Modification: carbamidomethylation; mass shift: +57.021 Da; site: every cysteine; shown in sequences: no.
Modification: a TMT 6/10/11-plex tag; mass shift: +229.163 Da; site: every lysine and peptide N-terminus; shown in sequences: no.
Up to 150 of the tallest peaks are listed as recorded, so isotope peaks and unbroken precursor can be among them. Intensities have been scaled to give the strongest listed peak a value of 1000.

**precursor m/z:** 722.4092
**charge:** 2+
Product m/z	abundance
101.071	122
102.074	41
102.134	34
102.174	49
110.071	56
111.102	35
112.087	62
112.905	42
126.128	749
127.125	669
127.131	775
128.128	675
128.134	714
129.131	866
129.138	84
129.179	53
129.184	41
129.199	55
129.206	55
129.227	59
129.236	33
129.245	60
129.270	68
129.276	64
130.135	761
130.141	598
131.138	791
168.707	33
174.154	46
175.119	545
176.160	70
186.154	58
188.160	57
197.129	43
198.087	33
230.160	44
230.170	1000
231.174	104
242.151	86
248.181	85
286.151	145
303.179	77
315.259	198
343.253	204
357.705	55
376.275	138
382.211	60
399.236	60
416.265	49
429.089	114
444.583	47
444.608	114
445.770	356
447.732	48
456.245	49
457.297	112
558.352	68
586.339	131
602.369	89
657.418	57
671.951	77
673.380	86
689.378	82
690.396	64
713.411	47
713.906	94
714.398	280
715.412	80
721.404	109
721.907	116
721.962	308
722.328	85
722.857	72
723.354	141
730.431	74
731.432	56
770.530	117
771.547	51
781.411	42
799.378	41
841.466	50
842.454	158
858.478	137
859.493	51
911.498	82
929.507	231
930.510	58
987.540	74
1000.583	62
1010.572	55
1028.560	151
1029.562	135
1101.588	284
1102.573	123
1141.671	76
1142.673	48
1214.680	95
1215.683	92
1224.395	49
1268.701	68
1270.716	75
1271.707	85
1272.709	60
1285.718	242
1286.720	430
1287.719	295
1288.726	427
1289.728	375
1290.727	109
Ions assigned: 230.170 = intact tag, 129.131 = reporter, 131.138 = reporter, 127.131 = reporter, 130.135 = reporter, 126.128 = reporter, 128.134 = reporter, 128.128 = reporter, 127.125 = reporter, 130.141 = reporter, 175.119 = y1, 1101.588 = y9, 714.398 = b4, 929.507 = b6, 343.253 = b1, 315.259 = a1, 842.454 = b5, 1028.560 = b7, 286.151 = y2-NH3, 858.478 = y7, 1029.562 = b7 isotope, 586.339 = b3, 101.071 = Q immonium, 457.297 = b2, 231.174 = intact tag isotope, 713.906 = p-NH3^2, 602.369 = y5, 129.138 = reporter, 303.179 = y2, 987.540 = y8, 730.431 = y6, 558.352 = a3, 112.087 = R-NH3 immonium, 399.236 = y3-NH3, 930.510 = b6 isotope, 731.432 = y6 isotope, 841.466 = y7-NH3, 416.265 = y3, 713.411 = p-H2O^2
First choice: LNEQQSVLQR (99%)
PTMs: only the fixed ones | Formula: C58[13C]4H107N18[15N]O20 | Calculated mass: 1442.8044 Da | Bond coverage: 9 of 9 | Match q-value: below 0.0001 | Protein: Structural maintenance of chromosomes protein 1A (Smc1a, Q9Z1M9) | Position in protein: 1010-1019 | Taxon: Rattus norvegicus | Observed mass: 1442.804 Da

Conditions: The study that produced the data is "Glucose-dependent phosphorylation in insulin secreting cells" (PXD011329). The sample material stems from Rattus norvegicus. The protease used was trypsin. Instrument = LTQ Orbitrap Elite.